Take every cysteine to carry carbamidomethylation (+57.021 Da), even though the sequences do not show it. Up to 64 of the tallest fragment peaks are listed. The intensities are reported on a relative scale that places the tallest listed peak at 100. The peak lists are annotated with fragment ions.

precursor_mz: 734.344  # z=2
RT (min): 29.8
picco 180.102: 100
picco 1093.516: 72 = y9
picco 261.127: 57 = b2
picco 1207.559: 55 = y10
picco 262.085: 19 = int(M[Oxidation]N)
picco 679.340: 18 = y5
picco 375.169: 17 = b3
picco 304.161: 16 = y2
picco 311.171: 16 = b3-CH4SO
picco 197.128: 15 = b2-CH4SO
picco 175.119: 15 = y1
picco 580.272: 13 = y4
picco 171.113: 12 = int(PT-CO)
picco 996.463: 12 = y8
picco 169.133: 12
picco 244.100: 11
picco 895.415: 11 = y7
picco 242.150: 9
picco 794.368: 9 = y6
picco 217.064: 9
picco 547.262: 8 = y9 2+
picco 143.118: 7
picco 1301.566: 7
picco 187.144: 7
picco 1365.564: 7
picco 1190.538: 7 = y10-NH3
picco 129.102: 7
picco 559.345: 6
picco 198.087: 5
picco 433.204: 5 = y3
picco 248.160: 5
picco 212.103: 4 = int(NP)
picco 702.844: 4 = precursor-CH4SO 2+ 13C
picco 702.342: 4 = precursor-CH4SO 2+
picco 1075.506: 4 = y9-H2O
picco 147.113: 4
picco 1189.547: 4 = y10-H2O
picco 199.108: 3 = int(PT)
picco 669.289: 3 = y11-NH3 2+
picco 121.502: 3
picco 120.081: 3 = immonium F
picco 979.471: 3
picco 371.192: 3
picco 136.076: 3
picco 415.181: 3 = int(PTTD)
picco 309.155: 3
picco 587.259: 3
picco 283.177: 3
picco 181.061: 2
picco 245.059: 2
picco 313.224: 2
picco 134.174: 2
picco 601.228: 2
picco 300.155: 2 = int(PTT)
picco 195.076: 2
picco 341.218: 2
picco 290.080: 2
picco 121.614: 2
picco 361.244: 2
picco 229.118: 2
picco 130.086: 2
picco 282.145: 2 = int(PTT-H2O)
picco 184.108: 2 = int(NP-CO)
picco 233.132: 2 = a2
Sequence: IM[Oxidation]NPTTDVFEQ[Deamidated]R, probability 99%
Molecular formula: C62H98N16O23S
Explained intensity: 63%
Taxon: Acetivibrio thermocellus
Precursor neutral mass: 1466.673 Da
Order taken from the database: I1-M2

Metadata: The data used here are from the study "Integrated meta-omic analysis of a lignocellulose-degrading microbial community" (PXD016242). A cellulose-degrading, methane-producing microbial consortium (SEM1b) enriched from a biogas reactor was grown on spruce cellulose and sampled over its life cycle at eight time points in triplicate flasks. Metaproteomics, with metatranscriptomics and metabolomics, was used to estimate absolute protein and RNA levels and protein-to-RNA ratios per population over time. Experimental condition: organism: SEM1b microbial consortium (Ruminiclostridium thermocellum, Coprothermobacter proteolyticus, Methanothermobacter thermautotrophicus and others); material: cells from culture; medium: spruce cellulose medium; time: 23 h. Protease: trypsin. Which instrument and fragmentation? Q Exactive and HCD.